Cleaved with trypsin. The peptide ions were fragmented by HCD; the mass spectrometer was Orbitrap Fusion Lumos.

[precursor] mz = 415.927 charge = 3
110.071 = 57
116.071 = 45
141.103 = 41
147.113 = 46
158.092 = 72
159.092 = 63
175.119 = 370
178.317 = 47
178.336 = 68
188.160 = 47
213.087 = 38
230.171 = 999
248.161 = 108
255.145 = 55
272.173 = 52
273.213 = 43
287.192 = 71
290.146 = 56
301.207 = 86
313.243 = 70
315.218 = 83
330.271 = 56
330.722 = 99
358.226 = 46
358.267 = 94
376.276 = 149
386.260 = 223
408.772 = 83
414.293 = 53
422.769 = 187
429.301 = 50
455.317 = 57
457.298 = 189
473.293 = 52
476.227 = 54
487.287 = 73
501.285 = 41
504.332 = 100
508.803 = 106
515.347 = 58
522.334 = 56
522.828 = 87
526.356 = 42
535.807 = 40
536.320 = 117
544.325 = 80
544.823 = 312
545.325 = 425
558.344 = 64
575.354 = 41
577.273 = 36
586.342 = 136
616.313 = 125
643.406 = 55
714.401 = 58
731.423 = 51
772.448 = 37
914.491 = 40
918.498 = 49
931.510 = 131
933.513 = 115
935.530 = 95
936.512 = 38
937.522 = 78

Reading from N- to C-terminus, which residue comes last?
Arginine, i.e. R.

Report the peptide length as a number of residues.
Residue count: 7.

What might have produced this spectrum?
(tmt)-GVAEQK(tmt)R (0.99)

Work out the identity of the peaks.
ion	m/z
y1	175.119
y3 2+	330.722
b1	287.192
b2	386.260
b3	457.298
b4	586.342
b5	714.401
y1-NH3	158.092
y2-NH3	515.347
y3-NH3	643.406
y4-NH3	772.448
a2	358.267
a3	429.301
a4	558.344
whole tag	230.171

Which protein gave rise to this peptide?
DNA-dependent protein kinase catalytic subunit (PRKDC, P78527), residues 2747 to 2753.